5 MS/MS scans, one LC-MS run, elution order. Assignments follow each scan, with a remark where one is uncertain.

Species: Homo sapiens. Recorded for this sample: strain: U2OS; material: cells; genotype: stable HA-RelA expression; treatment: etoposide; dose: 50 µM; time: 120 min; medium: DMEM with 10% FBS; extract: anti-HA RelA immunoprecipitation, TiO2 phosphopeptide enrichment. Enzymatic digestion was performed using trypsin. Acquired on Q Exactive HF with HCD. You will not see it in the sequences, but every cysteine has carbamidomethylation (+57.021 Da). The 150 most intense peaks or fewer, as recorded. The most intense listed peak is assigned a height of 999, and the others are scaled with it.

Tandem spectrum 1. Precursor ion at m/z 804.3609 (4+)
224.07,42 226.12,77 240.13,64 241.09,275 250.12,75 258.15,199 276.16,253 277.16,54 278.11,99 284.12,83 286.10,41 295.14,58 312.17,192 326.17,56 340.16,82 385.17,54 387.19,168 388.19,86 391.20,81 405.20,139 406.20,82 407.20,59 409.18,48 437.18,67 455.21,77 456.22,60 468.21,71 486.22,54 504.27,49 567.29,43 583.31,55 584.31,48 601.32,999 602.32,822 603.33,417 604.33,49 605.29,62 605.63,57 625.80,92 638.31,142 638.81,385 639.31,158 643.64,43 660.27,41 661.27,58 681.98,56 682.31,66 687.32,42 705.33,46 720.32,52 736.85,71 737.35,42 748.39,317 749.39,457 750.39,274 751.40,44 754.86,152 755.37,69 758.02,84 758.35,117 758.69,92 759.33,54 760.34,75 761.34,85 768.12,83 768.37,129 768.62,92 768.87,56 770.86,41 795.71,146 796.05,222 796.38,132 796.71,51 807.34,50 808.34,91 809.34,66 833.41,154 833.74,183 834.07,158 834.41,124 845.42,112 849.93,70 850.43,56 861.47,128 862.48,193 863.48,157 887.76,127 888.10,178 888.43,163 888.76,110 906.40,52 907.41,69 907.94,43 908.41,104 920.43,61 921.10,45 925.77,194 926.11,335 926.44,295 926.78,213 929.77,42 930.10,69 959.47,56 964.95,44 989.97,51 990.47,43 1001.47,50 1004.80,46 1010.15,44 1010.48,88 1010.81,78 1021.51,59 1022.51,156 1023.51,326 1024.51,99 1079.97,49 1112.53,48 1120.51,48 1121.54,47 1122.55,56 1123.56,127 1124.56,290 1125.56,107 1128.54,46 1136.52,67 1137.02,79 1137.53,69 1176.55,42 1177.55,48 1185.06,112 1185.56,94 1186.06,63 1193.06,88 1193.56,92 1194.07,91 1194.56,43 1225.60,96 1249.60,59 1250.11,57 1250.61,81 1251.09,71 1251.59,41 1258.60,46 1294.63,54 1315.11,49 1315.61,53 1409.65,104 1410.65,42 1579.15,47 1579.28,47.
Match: NS(+79.97)GVN(+0.98)YLILDDDDRERPWEPAAAQMEK as its M+1 isotope - 0.70 or NS(+79.97)GVNYLILDDDDRERPWEPAAAQMEK as its M+2 isotope - 0.15 or none of these - 0.15
Explained peaks for the first candidate: 240.13 internal PAA, 241.09 b3-H3PO4, 258.15 y2-H2O, 276.16 y2, 277.16 y2 M+1, 340.16 b4-H3PO4, 407.20 y3, 605.29 y15^3, 605.63 y15^3 M+1, 643.64 y16^3, 681.98 y17^3, 682.31 y17^3 M+1, 720.32 y18^3, 758.02 y19^3, 758.35 y19^3 M+1, 758.69 y19^3 M+2, 795.71 y20^3, 796.05 y20^3 M+1, 796.38 y20^3 M+2, 796.71 y20^3 M+3, 833.41 y21^3, 833.74 y21^3 M+1, 834.07 y21^3 M+2, 834.41 y21^3 M+3, 845.42 y8, 849.93 y14^2, 850.43 y14^2 M+1, 887.76 y22^3, 888.10 y22^3 M+1, 888.43 y22^3 M+2, 888.76 y22^3 M+3, 964.95 y16^2, 1079.97 y18^2, 1136.52 y19^2, 1137.02 y19^2 M+1, 1137.53 y19^2 M+2, 1193.06 y20^2, 1193.56 y20^2 M+1, 1194.07 y20^2 M+2, 1194.56 y20^2 M+3, 1249.60 y21^2, 1250.11 y21^2 M+1, 1250.61 y21^2 M+2

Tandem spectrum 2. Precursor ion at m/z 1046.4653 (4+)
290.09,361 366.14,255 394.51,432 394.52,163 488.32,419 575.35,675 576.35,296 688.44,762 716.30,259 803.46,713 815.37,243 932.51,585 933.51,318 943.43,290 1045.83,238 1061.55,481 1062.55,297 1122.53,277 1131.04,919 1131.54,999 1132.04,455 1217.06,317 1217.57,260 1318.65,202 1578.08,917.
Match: LT(+79.97)PLPEDNSMNVDQDGDPSDRMEVQEQEEDISSLIR as its M+1 isotope - 0.50 or LTPLPEDNS(+79.97)MNVDQDGDPSDRMEVQEQEEDISSLIR as its M+1 isotope - 0.30 or none of these - 0.20
Explained peaks for the first candidate: 488.32 y4, 575.35 y5, 576.35 y5 M+1, 688.44 y6, 716.30 internal PSDRME, 803.46 y7, 932.51 y8, 933.51 y8 M+1, 1061.55 y9, 1062.55 y9 M+1, 1122.53 y19-NH3^2, 1131.04 y19^2, 1131.54 y19^2 M+1, 1132.04 y19^2 M+2, 1217.06 y21^2, 1217.57 y21^2 M+1, 1318.65 y11

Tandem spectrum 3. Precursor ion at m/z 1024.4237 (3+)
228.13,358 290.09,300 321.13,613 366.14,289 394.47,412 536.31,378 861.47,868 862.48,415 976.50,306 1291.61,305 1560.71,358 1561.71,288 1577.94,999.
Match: NLTANDPS(+79.97)QEYVAS(+79.97)EGEEDPEVEFLK as its M+1 isotope - 0.30 or NLT(+79.97)ANDPSQEYVAS(+79.97)EGEEDPEVEFLK as its M+1 isotope - 0.20 or NLTANDPSQEY(+79.97)VAS(+79.97)EGEEDPEVEFLK as its M+1 isotope - 0.05 or none of these - 0.45
Explained peaks for the first candidate: 228.13 b2, 536.31 y4, 861.47 y7, 862.48 y7 M+1, 976.50 y8, 1291.61 y11, 1560.71 y14-H3PO4, 1561.71 y14-H3PO4 M+1

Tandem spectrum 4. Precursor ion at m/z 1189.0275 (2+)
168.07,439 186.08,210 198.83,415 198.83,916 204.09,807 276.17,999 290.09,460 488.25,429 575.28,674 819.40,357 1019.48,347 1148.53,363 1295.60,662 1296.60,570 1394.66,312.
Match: LQLS(+79.97)DEESVFEEALMSPDTR as its M+1 isotope - 0.55 or LQLSDEES(+79.97)VFEEALMSPDTR as its M+1 isotope - 0.35
Explained peaks for the first candidate: 276.17 y2, 488.25 y4, 575.28 y5, 819.40 y7, 1019.48 y9, 1148.53 y10, 1295.60 y11, 1296.60 y11 M+1, 1394.66 y12

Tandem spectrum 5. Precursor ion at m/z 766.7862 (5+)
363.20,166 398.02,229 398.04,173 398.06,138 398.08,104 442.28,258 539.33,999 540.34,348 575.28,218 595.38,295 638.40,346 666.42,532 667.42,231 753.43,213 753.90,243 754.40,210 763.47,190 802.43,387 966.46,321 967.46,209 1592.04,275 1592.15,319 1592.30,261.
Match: TPLVLAAPPPDS(+79.97)PPAEDVYDVPPPAPDLYDVPPGLR as its M+2 isotope - 0.70 or TPLVLAAPPPDSPPAEDVY(+79.97)DVPPPAPDLYDVPPGLR as its M+2 isotope - 0.20
Explained peaks for the first candidate: 363.20 internal APPP, 442.28 y4, 539.33 y5, 540.34 y5 M+1, 575.28 internal PPPAPD, 595.38 b6, 638.40 y6, 666.42 b7, 667.42 b7 M+1, 753.43 y7, 753.90 y14^2, 754.40 y14^2 M+1, 763.47 b8, 802.43 y15^2